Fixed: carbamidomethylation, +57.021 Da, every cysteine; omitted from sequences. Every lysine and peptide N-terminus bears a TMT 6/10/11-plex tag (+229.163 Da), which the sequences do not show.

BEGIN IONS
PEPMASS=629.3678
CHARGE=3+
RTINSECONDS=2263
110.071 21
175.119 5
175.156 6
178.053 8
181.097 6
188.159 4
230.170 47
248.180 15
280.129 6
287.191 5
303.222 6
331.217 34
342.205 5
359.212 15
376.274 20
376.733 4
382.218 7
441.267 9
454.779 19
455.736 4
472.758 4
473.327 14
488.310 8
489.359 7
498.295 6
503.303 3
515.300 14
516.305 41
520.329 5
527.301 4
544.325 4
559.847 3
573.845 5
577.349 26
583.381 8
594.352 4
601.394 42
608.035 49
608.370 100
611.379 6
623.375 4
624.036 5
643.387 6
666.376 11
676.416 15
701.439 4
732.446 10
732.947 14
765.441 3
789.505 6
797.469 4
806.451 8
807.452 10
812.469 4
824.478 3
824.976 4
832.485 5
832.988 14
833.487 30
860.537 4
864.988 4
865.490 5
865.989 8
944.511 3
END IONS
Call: EPARPM(ox)VAIVGGSK
Estimated probability: 99%
Elemental formula: C77[13C]8H146N20[15N]2O23S
Precursor error: -2.4 ppm
Share of listed intensity explained: 45%
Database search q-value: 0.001
Peak annotations: 376.27 is y1, 520.33 is y3, 577.35 is y4, 676.42 is y5, 789.51 is y6, 860.54 is y7, 359.21 is b1, 527.30 is b3, 342.21 is b4^2, 503.30 is y3-NH3, 666.38 is b4-NH3, 382.22 is b5-NH3^2, 455.74 is b6-NH3^2, 331.22 is a1, 608.04 is precursor-CH4SO^3, 230.17 is intact tag, 608.37 is precursor-CH4SO^3 13C

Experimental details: Enzyme: trypsin.